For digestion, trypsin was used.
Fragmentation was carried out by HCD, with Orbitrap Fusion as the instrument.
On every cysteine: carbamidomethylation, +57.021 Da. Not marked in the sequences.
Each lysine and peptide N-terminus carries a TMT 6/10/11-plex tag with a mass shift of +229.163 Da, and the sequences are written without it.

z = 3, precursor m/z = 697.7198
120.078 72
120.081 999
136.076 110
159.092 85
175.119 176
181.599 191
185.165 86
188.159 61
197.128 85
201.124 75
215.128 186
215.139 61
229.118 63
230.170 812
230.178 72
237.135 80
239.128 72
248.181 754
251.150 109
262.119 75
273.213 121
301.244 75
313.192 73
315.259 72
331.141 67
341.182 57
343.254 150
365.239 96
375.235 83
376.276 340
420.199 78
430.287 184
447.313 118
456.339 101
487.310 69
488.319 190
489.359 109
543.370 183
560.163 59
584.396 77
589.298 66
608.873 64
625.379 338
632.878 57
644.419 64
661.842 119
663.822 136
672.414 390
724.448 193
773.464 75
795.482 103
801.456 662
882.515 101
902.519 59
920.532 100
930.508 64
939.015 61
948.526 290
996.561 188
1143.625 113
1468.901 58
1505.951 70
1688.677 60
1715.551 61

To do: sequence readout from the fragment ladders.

A precursor at m/z 697.7198 with charge 3+ means a neutral mass of 2090.138 Da.

y ladder, read from the C-terminal end, beginning with water plus a proton (19.018):
y1 175.119: +156.101 = R
y3 375.235: +200.116 = a gap consistent with L/I + S, or T + V
y4 488.319: +113.084 = L/I
y5 625.379: +137.060 = H
y6 724.448: +99.069 = V
y7 795.482: +71.034 = A
y8 882.515: +87.033 = S
y9 996.561: +114.046 = N
y10 1143.625: +147.064 = F
From the last y ion to the intact peptide (MH+): 947.52 = an unresolved gap

b ladder, read from the N-terminal end, beginning with a proton (1.007):
b1 343.254: +342.247 = L/I with the terminal +229.16
b2 430.287: +87.033 = S
b3 543.370: +113.083 = L/I
b4 672.414: +129.044 = E
b5 801.456: +129.042 = E
b6 948.526: +147.070 = F

What the steps support is LSLEEFFNSAVHL<200.116>R; they leave the rest open. Leu and Ile weigh the same, so both are written L.

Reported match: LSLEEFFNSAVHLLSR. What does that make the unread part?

200.116: LS, 200.116 by calculation
Peptide mass: 2090.136 Da (calculated).

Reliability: 0.99
What each peak is: [(120.081, "immonium F"), (230.170, "intact tag"), (801.456, "b5+"), (672.414, "b4+"), (625.379, "y5+"), (948.526, "b6+"), (724.448, "y6+"), (488.319, "y4+"), (996.561, "y9+"), (430.287, "b2+"), (543.370, "b3+"), (175.119, "y1+"), (343.254, "b1+"), (1143.625, "y10+"), (251.150, "HL internal"), (795.482, "y7+"), (882.515, "y8+"), (920.532, "a6+"), (375.235, "y3+"), (237.135, "VH internal"), (773.464, "a5+"), (201.124, "SL internal"), (262.119, "FN internal"), (313.192, "y5++"), (315.259, "a1+"), (930.508, "b6-H2O+"), (644.419, "a4+")]